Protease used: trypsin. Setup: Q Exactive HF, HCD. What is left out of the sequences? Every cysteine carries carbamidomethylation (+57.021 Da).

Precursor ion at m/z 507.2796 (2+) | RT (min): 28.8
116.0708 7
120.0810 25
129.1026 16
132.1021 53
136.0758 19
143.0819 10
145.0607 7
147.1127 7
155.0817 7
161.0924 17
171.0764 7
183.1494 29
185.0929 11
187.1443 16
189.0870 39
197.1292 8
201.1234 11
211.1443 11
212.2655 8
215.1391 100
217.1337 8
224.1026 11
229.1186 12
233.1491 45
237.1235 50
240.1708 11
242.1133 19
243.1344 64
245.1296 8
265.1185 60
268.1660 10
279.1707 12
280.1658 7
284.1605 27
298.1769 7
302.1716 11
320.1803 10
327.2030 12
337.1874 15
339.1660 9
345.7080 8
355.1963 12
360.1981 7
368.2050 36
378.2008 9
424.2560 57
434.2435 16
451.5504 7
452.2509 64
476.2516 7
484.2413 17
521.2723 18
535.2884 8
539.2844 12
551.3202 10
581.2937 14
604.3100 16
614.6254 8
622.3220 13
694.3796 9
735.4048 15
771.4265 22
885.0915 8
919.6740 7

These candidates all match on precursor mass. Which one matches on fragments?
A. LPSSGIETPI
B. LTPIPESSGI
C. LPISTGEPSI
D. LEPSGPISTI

D, sequence LEPSGPISTI.

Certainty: almost certain, 99%
Fragment matches:
ion	m/z
y1	132.1021
a2	215.1391
int. PSG-H2O	224.1026
y2	233.1491
int. PSG	242.1133
b2	243.1344
int. GPI	268.1660
int. PIS-H2O	280.1658
int. PIS	298.1769
y3-H2O	302.1716
y3	320.1803
int. PSGP	339.1660
int. SGPI	355.1963
int. PSGPI	452.2509
b5	484.2413
int. PSGPIS	539.2844
b6	581.2937
b7	694.3796
y8	771.4265